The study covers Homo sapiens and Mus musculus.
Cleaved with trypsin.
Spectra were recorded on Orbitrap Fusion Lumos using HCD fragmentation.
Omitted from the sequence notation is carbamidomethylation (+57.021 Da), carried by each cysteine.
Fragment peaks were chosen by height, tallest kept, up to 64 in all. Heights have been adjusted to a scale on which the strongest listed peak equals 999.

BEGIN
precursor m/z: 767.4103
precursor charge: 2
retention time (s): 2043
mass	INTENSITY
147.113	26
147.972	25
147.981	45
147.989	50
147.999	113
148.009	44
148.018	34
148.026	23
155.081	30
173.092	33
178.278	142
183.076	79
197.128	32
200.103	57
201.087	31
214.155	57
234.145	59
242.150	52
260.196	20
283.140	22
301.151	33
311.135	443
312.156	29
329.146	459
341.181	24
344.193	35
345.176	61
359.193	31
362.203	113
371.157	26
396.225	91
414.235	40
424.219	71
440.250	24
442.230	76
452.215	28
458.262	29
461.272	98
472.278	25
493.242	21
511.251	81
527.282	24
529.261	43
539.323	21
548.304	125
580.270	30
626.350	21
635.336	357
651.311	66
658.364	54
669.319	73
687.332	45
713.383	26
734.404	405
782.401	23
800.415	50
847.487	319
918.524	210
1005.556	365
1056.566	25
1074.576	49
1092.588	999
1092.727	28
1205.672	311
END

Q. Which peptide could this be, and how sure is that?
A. EAQISSAIVSSVQSK
Confidence: very high, 99%

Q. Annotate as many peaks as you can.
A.
- y1, 147.113
- y2, 234.145
- y3, 362.203
- y4, 461.272
- y5, 548.304
- y6, 635.336
- y7, 734.404
- y8, 847.487
- y9, 918.524
- y10, 1005.556
- y11, 1092.588
- y12, 1205.672
- b2, 201.087
- b3, 329.146
- b4, 442.230
- b5, 529.261
- b7, 687.332
- b8, 800.415
- y3-H2O, 344.193
- y3-NH3, 345.176
- y7-NH3++, 359.193
- y11-H2O, 1074.576
- y13-H2O++, 658.364
- b2-H2O, 183.076
- b3-H2O, 311.135
- b4-H2O, 424.219
- b5-H2O, 511.251
- b7-H2O, 669.319
- b8-H2O, 782.401
- a2, 173.092
- a3, 301.151
- a4, 414.235
- AQ internal, 200.103
- QI-CO internal, 214.155
- QI internal, 242.150

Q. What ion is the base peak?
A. Ion: y11. m/z: 1092.588. Corresponds to the last 11 residues (SSAIVSSVQSK), charge 1+.

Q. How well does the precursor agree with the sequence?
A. The calculated m/z comes out at 767.4096, for an error of +0.9 ppm.

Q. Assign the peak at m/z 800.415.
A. The ion observed at m/z 800.415 is b8. It represents the first 8 residues (EAQISSAI), charge 1+.